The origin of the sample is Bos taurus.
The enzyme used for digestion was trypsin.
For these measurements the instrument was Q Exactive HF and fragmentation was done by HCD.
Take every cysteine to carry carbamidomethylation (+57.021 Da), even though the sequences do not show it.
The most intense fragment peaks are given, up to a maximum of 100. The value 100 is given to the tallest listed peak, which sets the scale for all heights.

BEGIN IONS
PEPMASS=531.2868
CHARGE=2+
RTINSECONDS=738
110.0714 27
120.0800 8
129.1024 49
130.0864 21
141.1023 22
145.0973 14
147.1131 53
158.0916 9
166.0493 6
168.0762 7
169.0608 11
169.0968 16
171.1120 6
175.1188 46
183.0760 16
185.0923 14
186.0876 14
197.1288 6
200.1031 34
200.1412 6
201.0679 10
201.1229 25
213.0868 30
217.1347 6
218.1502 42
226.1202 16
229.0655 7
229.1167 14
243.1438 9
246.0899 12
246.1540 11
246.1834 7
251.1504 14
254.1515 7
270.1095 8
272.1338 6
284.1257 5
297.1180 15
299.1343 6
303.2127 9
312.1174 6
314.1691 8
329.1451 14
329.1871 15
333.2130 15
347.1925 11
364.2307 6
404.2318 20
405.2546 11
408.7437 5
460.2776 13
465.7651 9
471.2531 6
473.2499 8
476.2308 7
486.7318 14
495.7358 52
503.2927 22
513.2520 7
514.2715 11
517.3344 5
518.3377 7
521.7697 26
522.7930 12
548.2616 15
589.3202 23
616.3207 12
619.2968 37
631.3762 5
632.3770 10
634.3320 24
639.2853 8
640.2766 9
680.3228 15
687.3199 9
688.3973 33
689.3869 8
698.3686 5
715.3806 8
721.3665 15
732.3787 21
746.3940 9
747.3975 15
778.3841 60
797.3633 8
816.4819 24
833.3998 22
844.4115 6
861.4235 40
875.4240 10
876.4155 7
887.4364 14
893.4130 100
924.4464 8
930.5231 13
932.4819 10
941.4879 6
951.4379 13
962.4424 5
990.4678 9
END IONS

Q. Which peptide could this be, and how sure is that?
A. MNKVELEAK (confidence 0.99)

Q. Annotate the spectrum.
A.
y1	147.1131
y2	218.1502
y3	347.1925
y4	460.2776
y5	589.3202
y6	688.3973
y7	816.4819
y7^2	408.7437
y8	930.5231
y8^2	465.7651
b2	246.0899
b4	473.2499
b6	715.3806
b7	844.4115
y1-H2O	129.1024
y1-NH3	130.0864
y2-H2O	200.1412
y2-NH3	201.1229
y3-H2O	329.1871
b2-NH3	229.0655
internal LEA	314.1691
internal NKVE	471.2531